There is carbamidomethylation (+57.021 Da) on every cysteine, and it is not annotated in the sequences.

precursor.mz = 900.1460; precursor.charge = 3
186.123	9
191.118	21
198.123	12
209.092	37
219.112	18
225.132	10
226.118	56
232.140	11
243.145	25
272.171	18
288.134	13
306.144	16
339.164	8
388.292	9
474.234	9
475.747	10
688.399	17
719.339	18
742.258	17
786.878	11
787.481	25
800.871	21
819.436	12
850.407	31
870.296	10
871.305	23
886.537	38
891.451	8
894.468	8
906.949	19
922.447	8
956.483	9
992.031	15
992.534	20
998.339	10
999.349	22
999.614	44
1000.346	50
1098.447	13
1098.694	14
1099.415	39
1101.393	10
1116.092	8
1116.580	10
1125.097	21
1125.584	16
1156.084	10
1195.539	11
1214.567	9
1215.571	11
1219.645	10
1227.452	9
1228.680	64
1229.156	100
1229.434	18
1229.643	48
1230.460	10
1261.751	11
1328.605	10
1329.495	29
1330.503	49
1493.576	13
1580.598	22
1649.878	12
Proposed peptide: NKPQFTPHVDTGDYVIVVNADKIK
Assignment confidence: 0.99
Mods: none; Formula: C122H192N32O37; Precursor mass error: +1.3 ppm
Fragment annotation:
* 388.292 = y3
* 688.399 = y6
* 886.537 = y8
* 999.614 = y9
* 1098.694 = y10
* 1261.751 = y11
* 1649.878 = y15
* 992.031 = y18++
* 1116.092 = y20++
* 819.436 = y22+++
* 243.145 = b2
* 475.747 = b8++
* 719.339 = b13++
* 800.871 = b14++
* 850.407 = b15++
* 906.949 = b16++
* 956.483 = b17++
* 1219.645 = y22-H2O++
* 225.132 = b2-H2O
* 226.118 = b2-NH3
* 894.468 = prec-NH3+++
* 474.234 = int(PQFT)
* 992.534 = y18++ iso1

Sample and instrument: Digested with trypsin.